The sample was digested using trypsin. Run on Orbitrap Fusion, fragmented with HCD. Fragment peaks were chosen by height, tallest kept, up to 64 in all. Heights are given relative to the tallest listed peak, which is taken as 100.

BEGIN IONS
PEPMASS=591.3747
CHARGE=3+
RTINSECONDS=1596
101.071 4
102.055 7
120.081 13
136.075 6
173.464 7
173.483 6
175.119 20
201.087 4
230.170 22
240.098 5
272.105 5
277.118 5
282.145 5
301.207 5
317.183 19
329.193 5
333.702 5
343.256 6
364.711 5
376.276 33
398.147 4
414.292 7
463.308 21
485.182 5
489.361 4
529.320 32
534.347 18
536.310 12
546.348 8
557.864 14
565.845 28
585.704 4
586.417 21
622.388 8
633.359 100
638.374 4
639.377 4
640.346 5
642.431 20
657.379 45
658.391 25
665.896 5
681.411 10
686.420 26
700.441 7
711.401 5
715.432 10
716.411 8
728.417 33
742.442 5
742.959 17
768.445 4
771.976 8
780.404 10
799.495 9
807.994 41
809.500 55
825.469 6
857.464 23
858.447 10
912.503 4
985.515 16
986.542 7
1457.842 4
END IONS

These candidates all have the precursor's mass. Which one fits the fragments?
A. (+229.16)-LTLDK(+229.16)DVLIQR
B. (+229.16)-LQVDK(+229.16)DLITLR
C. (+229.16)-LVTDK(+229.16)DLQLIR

Answer: C
Matches among the b and y ions: 5 for A, 5 for B and 12 for C.

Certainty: secure
Peak identities: imm. Q = 101.071, y1 = 175.119, cleaved tag = 230.170, b1 = 343.256, y7^2 = 557.864, b6^2 = 565.845, parent-NH3^3 = 585.704, b7^2 = 622.388, y5 = 642.431, y9-NH3^2 = 657.379, b4 = 658.391, y9^2 = 665.896, b8^2 = 686.420, y10^2 = 715.432, b9^2 = 742.959, b10^2 = 799.495